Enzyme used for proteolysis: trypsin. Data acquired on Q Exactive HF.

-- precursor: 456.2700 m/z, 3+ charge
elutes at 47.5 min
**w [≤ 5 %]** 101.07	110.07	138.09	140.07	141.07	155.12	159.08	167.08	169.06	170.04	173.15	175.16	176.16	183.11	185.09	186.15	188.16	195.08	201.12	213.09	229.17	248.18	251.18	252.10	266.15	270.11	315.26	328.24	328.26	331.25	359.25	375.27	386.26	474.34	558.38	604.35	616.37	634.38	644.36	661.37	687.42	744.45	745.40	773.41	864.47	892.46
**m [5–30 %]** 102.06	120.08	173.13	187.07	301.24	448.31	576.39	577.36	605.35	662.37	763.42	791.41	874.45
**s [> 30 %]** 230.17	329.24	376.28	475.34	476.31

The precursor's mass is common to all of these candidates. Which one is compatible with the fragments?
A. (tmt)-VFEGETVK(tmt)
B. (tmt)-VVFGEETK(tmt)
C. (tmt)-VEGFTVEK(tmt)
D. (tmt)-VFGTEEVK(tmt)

(A)
b and y ions that find a matching peak: 9 for A, 2 for B, 4 for C and 7 for D.

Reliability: high, 90%
Fragment ions: 102.06 [imm(E)], 120.08 [imm(F)], 159.08 [int. EG-CO], 169.06 [int. EG-H2O], 173.13 [int. TV-CO], 183.11 [int. TV-H2O], 187.07 [int. EG], 201.12 [int. TV], 230.17 [tag ion], 301.24 [a1], 329.24 [b1], 359.25 [y1-NH3], 376.28 [y1], 448.31 [a2], 475.34 [y2], 476.31 [b2], 558.38 [y3-H2O], 576.39 [y3], 577.36 [a3], 605.35 [b3], 634.38 [a4], 644.36 [b4-H2O], 662.37 [b4], 687.42 [y4-H2O], 744.45 [y5-H2O], 763.42 [a5], 773.41 [b5-H2O], 791.41 [b5], 864.47 [a6], 874.45 [b6-H2O], 892.46 [b6]